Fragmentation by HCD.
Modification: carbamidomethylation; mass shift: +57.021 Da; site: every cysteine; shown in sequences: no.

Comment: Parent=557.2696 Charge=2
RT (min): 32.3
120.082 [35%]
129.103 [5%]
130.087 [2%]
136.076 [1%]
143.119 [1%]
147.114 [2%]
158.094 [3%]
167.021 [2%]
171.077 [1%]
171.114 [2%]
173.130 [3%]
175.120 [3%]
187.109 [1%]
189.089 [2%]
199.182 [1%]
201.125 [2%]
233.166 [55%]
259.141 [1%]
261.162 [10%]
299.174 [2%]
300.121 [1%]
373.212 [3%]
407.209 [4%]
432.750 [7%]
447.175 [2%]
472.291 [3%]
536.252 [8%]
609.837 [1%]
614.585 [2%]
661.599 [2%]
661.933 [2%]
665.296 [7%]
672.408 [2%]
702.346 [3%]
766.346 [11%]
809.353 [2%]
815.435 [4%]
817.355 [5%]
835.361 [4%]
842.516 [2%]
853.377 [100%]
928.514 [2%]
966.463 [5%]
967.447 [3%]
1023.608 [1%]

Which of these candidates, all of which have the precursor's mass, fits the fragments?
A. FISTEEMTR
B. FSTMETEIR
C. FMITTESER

FISTEEMTR (A).

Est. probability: 0.99
Peaks accounted for: 853.377 [y7]; 233.166 [a2]; 120.082 [imm. F]; 766.346 [y6]; 261.162 [b2]; 536.252 [y4]; 665.296 [y5]; 966.463 [y8]; 407.209 [y3]; 835.361 [y7-H2O]; 175.120 [y1]; 158.094 [y1-NH3]; 173.130 [int IS-CO]; 201.125 [int IS]; 447.175 [int STEE]; 189.089 [int ST]; 171.077 [int ST-H2O]; 259.141 [y2-NH3]